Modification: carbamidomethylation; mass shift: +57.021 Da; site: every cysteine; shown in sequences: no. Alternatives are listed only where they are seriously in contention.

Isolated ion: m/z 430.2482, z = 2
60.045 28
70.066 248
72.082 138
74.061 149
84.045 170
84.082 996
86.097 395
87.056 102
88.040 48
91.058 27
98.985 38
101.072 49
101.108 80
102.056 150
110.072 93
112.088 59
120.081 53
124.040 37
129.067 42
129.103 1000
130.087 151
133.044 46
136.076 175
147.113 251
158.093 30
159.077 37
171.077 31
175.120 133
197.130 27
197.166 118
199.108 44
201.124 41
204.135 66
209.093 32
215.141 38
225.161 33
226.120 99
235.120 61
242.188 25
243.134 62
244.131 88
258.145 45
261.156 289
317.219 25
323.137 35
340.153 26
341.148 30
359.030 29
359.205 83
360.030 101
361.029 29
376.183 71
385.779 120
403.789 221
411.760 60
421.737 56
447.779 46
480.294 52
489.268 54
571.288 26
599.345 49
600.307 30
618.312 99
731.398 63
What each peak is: y1 +K (147.113) | y2 +N (261.156) | y3 +D (376.183) | y4 +I (489.268) | y5 +E (618.312) | y6 +I (731.398) | b2 +KI (242.188) | b5 +EID (599.345) | y1-H2O (129.103) | y1-NH3 (130.087) | y2-NH3 (244.131) | y5-H2O (600.307) | b2-NH3 (225.161) | a1 (101.108) | p-NH3++ (421.737) | imm(E-H2O) (84.045) | imm(K-NH3) (84.082) | imm(L/I) (86.097) | imm(N) (87.056) | imm(D) (88.040) | imm(E) (102.056)
Candidates:
  KIEIDNK [75%]
  KLIEDNK [20%]
The fragments do not clearly separate these candidates.

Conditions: This sample is of Homo sapiens origin. Sample details: time: 7 h; method: label-free. Protease used: trypsin. MS2 fragmentation method: HCD.